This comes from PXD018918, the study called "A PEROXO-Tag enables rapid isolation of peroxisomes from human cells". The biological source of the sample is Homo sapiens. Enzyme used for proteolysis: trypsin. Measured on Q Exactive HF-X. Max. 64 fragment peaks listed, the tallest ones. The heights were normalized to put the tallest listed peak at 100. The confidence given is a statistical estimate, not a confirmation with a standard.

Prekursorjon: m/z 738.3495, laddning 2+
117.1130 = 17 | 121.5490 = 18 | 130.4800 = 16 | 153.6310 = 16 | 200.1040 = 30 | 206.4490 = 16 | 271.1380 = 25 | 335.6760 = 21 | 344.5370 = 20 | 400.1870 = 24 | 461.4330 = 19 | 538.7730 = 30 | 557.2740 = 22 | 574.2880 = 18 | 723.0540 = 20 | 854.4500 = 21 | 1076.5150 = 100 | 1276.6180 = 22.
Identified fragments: 1076.5150 [y9]; 538.7730 [y9 2+]; 1276.6180 [y11]; 200.1040 [b2]; 271.1380 [b3]; 400.1870 [b4]
Call: AQAEPINLDSC(mmts)LR (high)
Modified residues: methylthio (MMTS) blocking on C11; Chemical formula: C60H102N18O21S2; Monoisotopic mass: 1474.6908 Da; Error: -4.3 ppm; Share of listed intensity explained: 51%; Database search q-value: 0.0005; Residues the ladder does not order: A1-Q2, P5-R13